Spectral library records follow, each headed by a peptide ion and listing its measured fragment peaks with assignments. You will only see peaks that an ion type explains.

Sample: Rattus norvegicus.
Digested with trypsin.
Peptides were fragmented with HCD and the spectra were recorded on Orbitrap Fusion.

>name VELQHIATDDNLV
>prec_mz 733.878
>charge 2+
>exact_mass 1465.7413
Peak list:
• 118.087 — 15 <y1>
• 185.128 — 17 <internal-IA>
• 201.124 — 35 <a2>
• 215.141 — 14 <internal-EL-CO>
• 229.118 — 32 <b2>
• 231.168 — 15 <y2>
• 243.135 — 20 <internal-EL>
• 607.319 — 17 <b5>
• 618.793 — 21 <b11^2>
• 675.341 — 25 <b12^2>
• 720.408 — 46 <b6>
• 791.442 — 21 <b7>
• 1007.500 — 21 <b9>
• 1122.543 — 28 <b10>
• 1236.584 — 100 <b11>
$$$$
Chance of being right: 99%

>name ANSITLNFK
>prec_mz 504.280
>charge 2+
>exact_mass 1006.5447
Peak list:
• 120.081 — 41 <immonium F>
• 129.102 — 12 <y1-H2O>
• 147.113 — 12 <y1>
• 158.093 — 12 <a2>
• 169.060 — 30 <b2-NH3>
• 186.087 — 43 <b2>
• 255.108 — 26 <b3-H2O>
• 273.119 — 16 <b3>
• 294.181 — 11 <y2>
• 302.171 — 10 <internal-SIT>
• 329.184 — 8 <internal-TLN>
• 391.198 — 7 <y3-NH3>
• 402.733 — 14 <y7-H2O^2>
• 408.224 — 24 <y3>
• 415.252 — 18 <internal-SITL>
• 459.759 — 4 <y8-H2O^2>
• 476.248 — 4 <internal-TLNF>
• 521.311 — 17 <y4>
• 622.356 — 100 <y5>
• 735.438 — 27 <y6>
• 822.471 — 64 <y7>
$$$$
Chance of being right: 99%

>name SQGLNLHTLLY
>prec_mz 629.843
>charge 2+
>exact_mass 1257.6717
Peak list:
• 110.071 — 13 <immonium H>
• 136.076 — 37 <immonium Y>
• 182.081 — 55 <y1>
• 188.103 — 10 <a2>
• 198.088 — 6 <b2-H2O>
• 199.071 — 16 <b2-NH3>
• 199.180 — 16 <internal-LL-CO>
• 215.139 — 8 <internal-TL>
• 216.098 — 100 <b2>
• 227.174 — 11 <internal-LL>
• 256.093 — 7 <b3-NH3>
• 273.119 — 34 <b3>
• 295.165 — 32 <y2>
• 352.197 — 7 <internal-LHT>
• 417.216 — 7 <b8-H2O^2>
• 417.711 — 7 <b8-NH3^2>
• 426.223 — 11 <b8^2>
• 474.252 — 7 <b9-NH3^2>
• 482.763 — 8 <b9^2>
• 646.354 — 18 <y5>
• 833.427 — 9 <b8-H2O>
• 851.431 — 19 <b8>
• 873.484 — 10 <y7>
• 946.512 — 23 <b9-H2O>
• 964.521 — 36 <b9>
• 1025.578 — 13 <y9-H2O>
• 1043.586 — 55 <y9>
• 1077.598 — 17 <b10>
$$$$
Chance of being right: 99%